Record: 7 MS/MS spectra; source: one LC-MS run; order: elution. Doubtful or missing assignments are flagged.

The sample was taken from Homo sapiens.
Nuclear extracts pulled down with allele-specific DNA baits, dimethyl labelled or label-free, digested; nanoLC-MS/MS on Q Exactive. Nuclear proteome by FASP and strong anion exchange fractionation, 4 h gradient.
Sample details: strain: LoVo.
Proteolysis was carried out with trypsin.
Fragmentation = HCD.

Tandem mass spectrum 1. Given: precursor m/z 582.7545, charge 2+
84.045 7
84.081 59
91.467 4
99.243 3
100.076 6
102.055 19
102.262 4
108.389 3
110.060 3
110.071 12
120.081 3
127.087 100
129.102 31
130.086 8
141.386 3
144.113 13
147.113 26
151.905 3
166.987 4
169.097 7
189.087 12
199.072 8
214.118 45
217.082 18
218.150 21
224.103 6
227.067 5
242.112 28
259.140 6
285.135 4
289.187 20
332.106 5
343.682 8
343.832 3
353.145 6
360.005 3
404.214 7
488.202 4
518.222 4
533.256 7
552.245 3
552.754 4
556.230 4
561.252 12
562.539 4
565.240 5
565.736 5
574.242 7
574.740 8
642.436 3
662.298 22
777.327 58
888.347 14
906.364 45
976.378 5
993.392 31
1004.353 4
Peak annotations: 147.113 y1 +K, 218.150 y2 +A, 289.187 y3 +A, 404.214 y4 +D, 533.256 y5 +E, 662.298 y6 +E, 777.327 y7 +D, 906.364 y8 +E, 993.392 y9 +S, 259.140 b2 +[+43.0058]-KS, 129.102 y1-H2O, 130.086 y1-NH3, 976.378 y9-NH3, 488.202 y9-H2O²⁺, 242.112 b2-NH3, 144.113 a1, 574.242 precursor-NH3²⁺, 189.087 internal-SE-CO, 199.072 internal-SE-H2O, 217.082 internal-SE, 332.106 internal-SED, 84.045 imm. E-H2O, 84.081 imm. K-NH3, 102.055 imm. E, 574.740 precursor-NH3²⁺ iso1
Interpretation: [+43.0058]-KSEDEEDAAK
Match probability: 0.98
Competing matches: none
Modifications: carbamylation on the N-terminus | Residues the ladder does not order: none

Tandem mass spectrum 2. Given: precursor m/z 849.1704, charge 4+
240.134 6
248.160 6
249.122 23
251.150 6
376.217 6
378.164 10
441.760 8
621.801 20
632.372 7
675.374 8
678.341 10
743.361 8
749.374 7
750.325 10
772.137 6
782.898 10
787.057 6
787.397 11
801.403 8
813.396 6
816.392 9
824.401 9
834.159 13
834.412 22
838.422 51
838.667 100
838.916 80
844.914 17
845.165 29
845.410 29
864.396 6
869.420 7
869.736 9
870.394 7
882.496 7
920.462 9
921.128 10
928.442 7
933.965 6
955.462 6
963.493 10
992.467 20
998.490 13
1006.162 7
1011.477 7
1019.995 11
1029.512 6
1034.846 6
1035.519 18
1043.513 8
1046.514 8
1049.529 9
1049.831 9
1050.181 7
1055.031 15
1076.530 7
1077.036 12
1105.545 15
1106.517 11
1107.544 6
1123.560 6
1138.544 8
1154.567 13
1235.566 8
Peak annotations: 248.160 y2 +TK, 376.217 y3 +Q, 675.374 y5 +QK[+43.0058], 955.462 y16²⁺, 1019.995 y17²⁺ +E, 1076.530 y18²⁺ +L, 801.403 y20³⁺ +LH, 920.462 y23³⁺ +DIE, 1006.162 y25³⁺ +EK, 249.122 b2 +TF, 378.164 b3 +E, 750.325 b6 +EKD, 992.467 b8 +IE, 1105.545 b9 +L, 621.801 b10²⁺ +H, 678.341 b11²⁺ +L, 1011.477 y17-NH3²⁺, 845.410 b7-H2O, 864.396 b15-H2O²⁺, 844.914 precursor-NH3⁴⁺, 845.165 precursor-NH3⁴⁺ iso1, 1077.036 y18²⁺ iso1
Interpretation: TFEEKDIELHLESSSHQETLDHIQK[+43.0058]QTK
Match probability: 0.80
Competing matches: [+43.0058]-TFEEKDIELHLESSSHQETLDHIQKQTK (prob. 0.05)

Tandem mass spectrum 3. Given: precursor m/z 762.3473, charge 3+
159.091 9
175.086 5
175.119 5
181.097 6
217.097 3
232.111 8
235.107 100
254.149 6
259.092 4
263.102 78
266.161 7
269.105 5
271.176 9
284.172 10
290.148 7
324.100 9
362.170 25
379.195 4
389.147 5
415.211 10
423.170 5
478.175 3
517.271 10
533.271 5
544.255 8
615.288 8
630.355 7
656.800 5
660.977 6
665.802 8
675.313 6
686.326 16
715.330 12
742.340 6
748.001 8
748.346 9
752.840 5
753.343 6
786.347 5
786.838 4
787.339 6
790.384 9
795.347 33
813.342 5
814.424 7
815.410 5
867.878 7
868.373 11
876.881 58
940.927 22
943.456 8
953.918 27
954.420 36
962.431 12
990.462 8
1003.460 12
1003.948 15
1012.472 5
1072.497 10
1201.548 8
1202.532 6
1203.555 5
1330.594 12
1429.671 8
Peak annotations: 284.172 y2 +HK, 415.211 y3 +M, 544.255 y4 +E, 615.288 y5 +A, 686.326 y6 +A, 814.424 y7 +K, 943.456 y8 +E, 1072.497 y9 +E, 1201.548 y10 +E, 1330.594 y11 +E, 665.802 y11²⁺, 1429.671 y12 +V, 715.330 y12²⁺, 795.347 y13²⁺ +C[+57.0215], 876.881 y14²⁺ +Y, 940.927 y15²⁺ +K, 990.462 y16²⁺ +V, 533.271 b4, 266.161 y2-H2O, 656.800 y11-H2O²⁺, 786.347 y13-H2O²⁺, 786.838 y13-NH3²⁺, 867.878 y14-H2O²⁺, 868.373 y14-NH3²⁺, 271.176 internal-KAA, 389.147 internal-C[+57.0215]VE, 423.170 internal-YC[+57.0215]V, 787.339 y13-NH3²⁺ iso1
Interpretation: [+43.0058]-DFVKYC[+57.0215]VEEEEKAAEMHK
Match probability: 0.80
Competing matches: DFVK[+43.0058]YC[+57.0215]VEEEEKAAEMHK (prob. 0.20)

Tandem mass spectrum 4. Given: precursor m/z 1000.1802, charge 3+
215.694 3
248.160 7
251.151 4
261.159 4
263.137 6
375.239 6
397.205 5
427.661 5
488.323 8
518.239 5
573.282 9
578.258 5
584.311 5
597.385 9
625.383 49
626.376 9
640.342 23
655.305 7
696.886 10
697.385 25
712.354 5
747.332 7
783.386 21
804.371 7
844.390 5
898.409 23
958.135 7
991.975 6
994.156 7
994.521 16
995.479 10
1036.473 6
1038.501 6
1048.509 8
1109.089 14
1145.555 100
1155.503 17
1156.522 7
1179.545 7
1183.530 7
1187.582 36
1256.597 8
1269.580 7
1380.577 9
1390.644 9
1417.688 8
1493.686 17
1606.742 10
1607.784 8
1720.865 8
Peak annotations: 248.160 y2 +TK, 712.354 y6, 783.386 y7 +A, 898.409 y8 +N[+0.9840], 518.239 y9²⁺ +H, 1380.577 y12 +ETD, 1493.686 y13 +I, 747.332 y13²⁺, 1606.742 y14 +I, 1187.582 y21²⁺, 375.239 b3 +KFV, 488.323 b4 +I, 625.383 b5 +H, 640.342 b11²⁺, 696.886 b12²⁺ +I, 1417.688 b25-H2O²⁺, 597.385 a5, 251.151 internal-IH, 655.305 internal-PESNNL
Interpretation: KFVIHPESNNLIIIETDHN[+0.9840]AYTEATK
Match probability: 0.90
Competing matches: none
Modifications: deamidation on N19 | Residues the ladder does not order: K1-V3, P6-L11, E15-D17, Y21-A24, T25-K26

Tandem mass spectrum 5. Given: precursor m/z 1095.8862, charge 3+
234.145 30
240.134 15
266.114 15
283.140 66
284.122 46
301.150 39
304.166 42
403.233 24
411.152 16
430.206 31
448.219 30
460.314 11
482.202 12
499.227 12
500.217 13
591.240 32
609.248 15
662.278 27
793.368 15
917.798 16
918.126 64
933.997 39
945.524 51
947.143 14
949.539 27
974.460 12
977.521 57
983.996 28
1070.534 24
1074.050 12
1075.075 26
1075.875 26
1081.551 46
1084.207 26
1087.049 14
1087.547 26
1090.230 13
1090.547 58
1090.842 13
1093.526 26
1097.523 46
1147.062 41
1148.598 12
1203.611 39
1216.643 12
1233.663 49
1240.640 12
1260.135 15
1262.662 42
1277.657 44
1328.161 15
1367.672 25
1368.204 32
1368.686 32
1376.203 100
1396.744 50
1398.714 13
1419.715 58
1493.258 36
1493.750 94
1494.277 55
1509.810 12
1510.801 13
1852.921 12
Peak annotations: 234.145 y2 +SK, 460.314 y4 +LL, 945.524 y8, 1240.640 y11 +HSA, 1852.921 y17, 1147.062 y21²⁺, 1203.611 y22²⁺ +I, 1376.203 y25²⁺ +PTF, 1419.715 y26²⁺ +S, 1493.258 y27²⁺ +F, 301.150 b2 +[+43.0058]-EK, 448.219 b3 +F, 1081.551 y20-NH3²⁺, 1367.672 y25-NH3²⁺, 283.140 b2-H2O, 284.122 b2-NH3, 430.206 b3-H2O, 240.134 internal-APA, 1493.750 y27²⁺ iso1
Interpretation: [+43.0058]-EKFSPTFINNVISHTGTEHSAPAWMLLSK
Match probability: 0.90
Competing matches: none
Modifications: carbamylation on the N-terminus | Residues the ladder does not order: E1-K2, P5-F7, N9-I12, S13-E18, H19-A21, P22-M25, S28-K29

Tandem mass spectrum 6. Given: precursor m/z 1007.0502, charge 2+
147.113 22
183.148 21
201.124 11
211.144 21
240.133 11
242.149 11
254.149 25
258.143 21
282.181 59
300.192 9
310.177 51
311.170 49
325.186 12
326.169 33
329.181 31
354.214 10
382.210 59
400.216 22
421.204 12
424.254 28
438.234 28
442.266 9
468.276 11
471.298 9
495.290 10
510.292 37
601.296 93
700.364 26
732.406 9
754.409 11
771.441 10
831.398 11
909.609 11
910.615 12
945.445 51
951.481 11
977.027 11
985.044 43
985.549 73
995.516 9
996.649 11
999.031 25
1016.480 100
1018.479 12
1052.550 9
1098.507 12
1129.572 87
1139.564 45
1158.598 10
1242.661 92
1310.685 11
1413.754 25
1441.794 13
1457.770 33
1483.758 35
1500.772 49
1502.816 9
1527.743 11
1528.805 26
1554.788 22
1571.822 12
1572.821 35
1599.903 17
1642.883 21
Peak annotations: 147.113 y1 +K, 310.177 y2 +Y, 438.234 y3 +Q, 601.296 y4 +Y, 700.364 y5 +V, 831.398 y6 +M, 945.445 y7 +N, 1016.480 y8 +A, 1129.572 y9 +L, 1242.661 y10 +L, 1413.754 y11 +K[+43.0058], 1500.772 y12 +S, 1571.822 y13 +A, 1642.883 y14 +A, 201.124 b2 +IS, 300.192 b3 +V, 442.266 b5 +AA, 771.441 b8 +ASK[+43.0058], 421.204 y3-NH3, 1483.758 y12-NH3, 1554.788 y13-NH3, 282.181 b3-H2O, 424.254 b5-H2O, 495.290 b6-H2O, 754.409 b8-NH3, 240.133 internal-SVA-H2O, 242.149 internal-VAA, 258.143 internal-SVA, 329.181 internal-SVAA
Interpretation: ISVAAASK[+43.0058]LLANMVYQYK
Match probability: 0.99
Competing matches: none
Modifications: carbamylation on K8 | Residues the ladder does not order: I1-S2

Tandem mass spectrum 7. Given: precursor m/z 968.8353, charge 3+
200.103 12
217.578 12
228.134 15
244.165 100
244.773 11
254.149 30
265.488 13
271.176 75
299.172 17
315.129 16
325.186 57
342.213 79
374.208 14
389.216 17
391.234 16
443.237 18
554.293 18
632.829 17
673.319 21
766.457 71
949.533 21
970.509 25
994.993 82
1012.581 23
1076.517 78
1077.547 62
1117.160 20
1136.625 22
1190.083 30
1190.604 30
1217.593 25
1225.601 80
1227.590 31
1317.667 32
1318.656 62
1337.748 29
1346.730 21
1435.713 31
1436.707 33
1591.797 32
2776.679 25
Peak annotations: 244.165 y2 +PK, 391.234 y3 +F, 554.293 y4 +Y, 994.993 y17²⁺, 1076.517 y18²⁺ +Y, 1190.083 y20²⁺ +NL, 1225.601 y21²⁺ +A, 1317.667 y23²⁺ +AI, 271.176 b2 +[+43.0058]-VK, 342.213 b3 +A, 374.208 y3-NH3, 254.149 b2-NH3, 325.186 b3-NH3, 228.134 internal-NL, 299.172 internal-IAN
Interpretation: [+43.0058]-VKAIANLYGPLMALNHMVQQDYFPK
Match probability: 0.90
Competing matches: none
Modifications: carbamylation on the N-terminus | Residues the ladder does not order: V1-K2, N6-L7, G9-D21, P24-K25